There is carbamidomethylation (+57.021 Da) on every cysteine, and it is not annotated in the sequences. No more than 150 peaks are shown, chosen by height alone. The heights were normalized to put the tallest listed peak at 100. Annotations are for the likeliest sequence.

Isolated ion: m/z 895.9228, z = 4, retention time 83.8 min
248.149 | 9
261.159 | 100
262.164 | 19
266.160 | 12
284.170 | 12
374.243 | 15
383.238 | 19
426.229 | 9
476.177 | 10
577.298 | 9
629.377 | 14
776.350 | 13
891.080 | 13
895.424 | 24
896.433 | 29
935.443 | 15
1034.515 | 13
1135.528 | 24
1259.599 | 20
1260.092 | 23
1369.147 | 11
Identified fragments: 284.170: y2 +EK[Label:13C(6)15N(2)] | 383.238: y3 +V | 629.377: y5 +FV | 261.159: b2 +LF | 374.243: b3 +L | 935.443: b9 | 266.160: y2-H2O | 262.164: b2 13C
Top candidate: LFLSDGNTSEFTDIYQK[Label:13C(6)15N(2)]DEDSAGCHLFVVEK[Label:13C(6)15N(2)]
Confidence: weak
Alternatives: -
Observed mass: 3579.662 Da

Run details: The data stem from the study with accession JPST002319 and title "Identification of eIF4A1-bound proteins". Sampled organism(s): Homo sapiens. Recorded for this sample: strain: HEK293; material: cells; extract: streptavidin pulldown; silac mix: light naive cells vs heavy SBP-tagged eIF4A1-expressing cells. The protease here was trypsin. Measured on Q Exactive.